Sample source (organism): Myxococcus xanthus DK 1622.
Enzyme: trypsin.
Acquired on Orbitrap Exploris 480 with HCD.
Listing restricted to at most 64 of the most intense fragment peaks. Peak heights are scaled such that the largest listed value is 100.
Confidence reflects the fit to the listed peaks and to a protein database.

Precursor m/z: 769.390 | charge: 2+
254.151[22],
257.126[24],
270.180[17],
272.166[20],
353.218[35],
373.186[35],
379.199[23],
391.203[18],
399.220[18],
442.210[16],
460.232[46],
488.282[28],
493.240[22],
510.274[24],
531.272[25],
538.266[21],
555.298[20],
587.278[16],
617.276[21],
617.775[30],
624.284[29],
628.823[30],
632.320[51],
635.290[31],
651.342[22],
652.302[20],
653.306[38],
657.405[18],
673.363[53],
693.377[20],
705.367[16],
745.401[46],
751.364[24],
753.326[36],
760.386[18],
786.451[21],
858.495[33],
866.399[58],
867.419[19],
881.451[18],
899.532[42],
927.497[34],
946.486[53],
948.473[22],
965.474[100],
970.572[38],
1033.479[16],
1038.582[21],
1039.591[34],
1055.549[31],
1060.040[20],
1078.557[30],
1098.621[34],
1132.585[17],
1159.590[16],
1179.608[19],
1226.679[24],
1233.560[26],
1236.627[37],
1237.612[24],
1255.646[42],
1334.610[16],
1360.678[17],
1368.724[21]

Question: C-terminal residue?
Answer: It is arginine (R).

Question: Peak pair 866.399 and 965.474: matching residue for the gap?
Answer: Taking the difference yields 99.075, in agreement with valine (V), residue mass 99.068.

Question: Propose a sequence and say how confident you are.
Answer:
1) GLMGTIVLEMGSSSR (99%)

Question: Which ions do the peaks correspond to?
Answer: 493.240 [y(5)]; 624.284 [y(6)]; 753.326 [y(7)]; 866.399 [y(8)]; 965.474 [y(9)]; 1078.557 [y(10)]; 1179.608 [y(11)]; 1236.627 [y(12)]; 531.272 [y(10)-NH3^2]; 442.210 [b(5)-H2O]; 555.298 [b(6)-H2O]; 760.386 [precursor-H2O^2]
Likely also present: GTTDWKDVAGSDVIIITAGMPR, charge 3, m/z 768.39; its peaks: 460.232 [y(4)]; 632.320 [y(6)]; 745.401 [y(7)]; 858.495 [y(8)]